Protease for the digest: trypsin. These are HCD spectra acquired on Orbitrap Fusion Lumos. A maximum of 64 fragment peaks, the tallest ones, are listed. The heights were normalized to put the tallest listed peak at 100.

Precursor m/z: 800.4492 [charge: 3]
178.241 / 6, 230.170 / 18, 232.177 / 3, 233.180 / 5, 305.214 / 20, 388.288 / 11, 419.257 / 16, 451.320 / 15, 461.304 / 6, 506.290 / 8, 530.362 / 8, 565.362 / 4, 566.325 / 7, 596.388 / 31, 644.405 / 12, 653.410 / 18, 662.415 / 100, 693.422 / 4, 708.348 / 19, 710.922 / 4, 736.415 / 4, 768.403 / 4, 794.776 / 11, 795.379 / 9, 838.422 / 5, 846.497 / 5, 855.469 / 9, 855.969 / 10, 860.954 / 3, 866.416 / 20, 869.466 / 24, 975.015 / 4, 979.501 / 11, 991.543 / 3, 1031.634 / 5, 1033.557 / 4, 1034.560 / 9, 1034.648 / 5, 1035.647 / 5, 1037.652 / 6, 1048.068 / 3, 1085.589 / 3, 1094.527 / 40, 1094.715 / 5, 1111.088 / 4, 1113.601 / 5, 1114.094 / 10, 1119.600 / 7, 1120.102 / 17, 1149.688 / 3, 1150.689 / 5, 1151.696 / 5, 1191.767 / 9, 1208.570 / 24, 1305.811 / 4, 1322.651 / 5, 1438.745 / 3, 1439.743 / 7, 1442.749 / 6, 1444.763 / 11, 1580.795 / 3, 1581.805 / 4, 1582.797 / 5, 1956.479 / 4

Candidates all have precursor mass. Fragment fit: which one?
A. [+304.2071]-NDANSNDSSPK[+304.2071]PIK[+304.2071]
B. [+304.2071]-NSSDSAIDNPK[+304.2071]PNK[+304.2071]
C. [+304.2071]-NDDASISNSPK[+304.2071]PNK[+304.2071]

B

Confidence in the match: very strong
Ion assignments: y1 451.32, y2 565.36, y3 662.42, y4 1094.72, y5 1191.77, y5^2 596.39, y6 1305.81, y6^2 653.41, y7^2 710.92, y10^2 846.50, b1 419.26, b2 506.29, b4 708.35, b5 795.38, b6 866.42, b7 979.50, b8 1094.53, b9 1208.57, b11^2 869.47, b13^2 975.02, y3-H2O 644.41, b11-NH3^2 860.95, a6 838.42, precursor-NH3^3 794.78, int. PK[+304.2071] 530.36, cleaved tag 305.21